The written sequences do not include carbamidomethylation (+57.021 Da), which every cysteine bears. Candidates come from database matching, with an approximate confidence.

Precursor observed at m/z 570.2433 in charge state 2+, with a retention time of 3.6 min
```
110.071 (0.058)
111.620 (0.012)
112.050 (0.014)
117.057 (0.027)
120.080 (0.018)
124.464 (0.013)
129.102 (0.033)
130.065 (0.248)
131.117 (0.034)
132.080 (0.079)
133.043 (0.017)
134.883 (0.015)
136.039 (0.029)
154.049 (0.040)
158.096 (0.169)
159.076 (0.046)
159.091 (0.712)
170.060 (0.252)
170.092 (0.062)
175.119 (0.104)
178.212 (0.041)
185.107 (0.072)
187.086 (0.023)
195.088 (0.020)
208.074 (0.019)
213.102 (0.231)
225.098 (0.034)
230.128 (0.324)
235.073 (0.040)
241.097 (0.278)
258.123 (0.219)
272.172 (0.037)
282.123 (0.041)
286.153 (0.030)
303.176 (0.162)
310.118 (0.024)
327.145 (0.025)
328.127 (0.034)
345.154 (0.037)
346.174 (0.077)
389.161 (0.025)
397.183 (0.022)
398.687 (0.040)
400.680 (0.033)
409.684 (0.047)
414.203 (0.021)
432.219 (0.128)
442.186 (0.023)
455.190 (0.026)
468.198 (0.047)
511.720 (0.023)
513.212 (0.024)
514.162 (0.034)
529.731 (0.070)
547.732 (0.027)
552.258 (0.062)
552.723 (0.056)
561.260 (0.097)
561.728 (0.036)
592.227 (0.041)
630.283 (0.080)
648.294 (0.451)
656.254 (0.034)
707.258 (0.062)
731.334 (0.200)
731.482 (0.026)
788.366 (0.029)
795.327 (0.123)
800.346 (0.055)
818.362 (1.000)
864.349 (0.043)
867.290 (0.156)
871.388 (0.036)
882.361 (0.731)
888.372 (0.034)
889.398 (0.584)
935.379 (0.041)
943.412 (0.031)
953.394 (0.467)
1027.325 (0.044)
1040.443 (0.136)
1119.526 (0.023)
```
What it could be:
1. WASM[+15.9949]SEEQR (0.99)
Modifications: oxidation on M4
Elemental formula: C46H70N14O18S
Precursor mass error: +0.6 ppm
Cleavages seen: 8 of 8
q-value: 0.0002
Order taken from the database: none
Marked peaks:
818.36	y7-CH4SO
882.36	y7
159.09	imm. W
889.40	y8-CH4SO
953.39	y8
648.29	y5
230.13	a2
258.12	b2
731.33	y6-CH4SO
303.18	y2
432.22	y3
795.33	y6
175.12	y1
561.26	y4
630.28	y5-H2O
468.20	y8-H2O++
159.08	internal AS
864.35	y7-H2O
935.38	y8-H2O
235.07	internal SM[+15.9949]
345.15	b3
561.73	p-NH3++
286.15	y2-NH3
327.15	b3-H2O
389.16	y6-H2O++
414.20	y3-H2O

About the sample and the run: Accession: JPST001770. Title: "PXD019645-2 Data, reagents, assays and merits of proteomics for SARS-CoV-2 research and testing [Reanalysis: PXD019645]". The digestion used trypsin. Instrument | Orbitrap Fusion Lumos.